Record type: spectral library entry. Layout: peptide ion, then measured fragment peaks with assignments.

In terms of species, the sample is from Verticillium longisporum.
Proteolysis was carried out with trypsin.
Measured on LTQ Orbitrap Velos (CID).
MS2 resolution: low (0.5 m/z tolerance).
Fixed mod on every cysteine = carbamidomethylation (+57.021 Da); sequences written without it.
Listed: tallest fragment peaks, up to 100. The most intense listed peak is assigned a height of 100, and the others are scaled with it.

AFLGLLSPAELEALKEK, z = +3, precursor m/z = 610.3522
191.04	4	a2
219.15	8	b2
221.17	1	?
267.17	2	?
280.91	1	?
287.30	3	?
331.84	2	?
344.41	1	?
355.03	10	?
361.22	1	?
389.30	2	?
401.34	1	?
408.82	1	?
424.41	1	?
430.15	1	?
450.27	2	?
457.15	3	?
468.35	2	?
474.47	3	?
481.24	1	?
495.25	1	?
497.24	1	?
498.23	1	?
499.65	1	?
502.25	18	b5
503.28	2	b5+i
505.19	1	?
508.49	1	?
515.66	2	?
522.84	1	?
531.34	2	?
537.91	15	y15^3
539.07	1	?
541.93	1	?
547.64	1	?
549.92	1	?
554.09	5	?
560.92	1	?
564.52	5	y10^2
565.21	2	?
566.27	2	?
567.34	2	?
574.16	2	?
582.31	3	?
583.35	3	?
587.52	2	?
588.43	4	y5
589.55	2	?
590.35	2	?
591.62	1	?
592.51	9	?
593.49	5	?
594.26	2	?
596.44	7	?
597.32	1	?
598.23	2	?
599.11	10	y11-H2O^2
600.74	1	?
601.44	5	?
602.59	1	?
604.37	1	?
620.54	1	?
636.73	1	?
664.58	67	y12^2
665.51	3	?
677.77	1	?
684.61	1	?
697.74	1	?
702.24	1	?
714.49	2	?
717.60	2	?
721.18	21	y13^2
722.33	2	?
729.06	2	?
729.81	1	?
740.07	2	?
745.78	1	?
749.66	76	y14^2
750.69	3	?
764.07	2	?
776.73	1	?
791.17	2	?
793.39	2	?
806.21	100	y15^2
807.31	4	?
808.20	1	?
809.16	1	?
830.42	1	?
841.95	2	?
848.57	1	?
858.38	2	?
866.21	1	?
884.93	1	?
959.38	1	?
961.40	1	?
1016.55	1	?
1072.61	1	?
1127.48	2	y10
How sure: 99%